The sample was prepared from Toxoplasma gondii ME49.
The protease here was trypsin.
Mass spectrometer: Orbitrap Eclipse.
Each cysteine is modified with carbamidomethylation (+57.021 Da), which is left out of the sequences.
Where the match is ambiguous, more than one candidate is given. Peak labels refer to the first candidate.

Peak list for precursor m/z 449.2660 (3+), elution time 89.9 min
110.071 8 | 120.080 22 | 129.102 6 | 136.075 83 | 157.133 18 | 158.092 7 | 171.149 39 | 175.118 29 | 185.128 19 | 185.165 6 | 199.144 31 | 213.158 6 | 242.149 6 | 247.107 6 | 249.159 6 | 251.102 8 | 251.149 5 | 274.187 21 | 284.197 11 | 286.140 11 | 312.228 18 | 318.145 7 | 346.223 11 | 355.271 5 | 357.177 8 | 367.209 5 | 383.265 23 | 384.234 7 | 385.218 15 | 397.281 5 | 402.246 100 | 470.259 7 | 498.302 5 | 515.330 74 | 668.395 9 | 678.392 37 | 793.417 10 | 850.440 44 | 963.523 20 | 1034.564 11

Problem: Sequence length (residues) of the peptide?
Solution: It has 12 residues.

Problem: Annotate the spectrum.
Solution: 136.08 is imm(Y), 157.13 is internal-LA-28, 158.09 is y_1-17, 171.15 is a_2, 175.12 is y_1, 185.13 is internal-LA, 185.17 is internal-VL-28, 199.14 is b_2, 213.16 is internal-VL, 242.15 is internal-LQ, 274.19 is y_2, 284.20 is internal-VLA, 286.14 is internal-LGD, 312.23 is b_3, 355.27 is a_4, 357.18 is internal-ALGD, 383.27 is b_4, 384.23 is y_3-18, 385.22 is y_3-17, 397.28 is internal-VLAL, 402.25 is y_3, 498.30 is y_4-17, 515.33 is y_4, 668.40 is b_7, 678.39 is y_5, 793.42 is y_6, 850.44 is y_7, 963.52 is y_8, 1034.56 is y_9

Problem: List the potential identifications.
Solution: VVLALGDYLQVR
Est. probability: 99%
Also possible: none

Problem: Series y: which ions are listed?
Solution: y1, y2, y3, y4, y5, y6, y7, y8 and y9.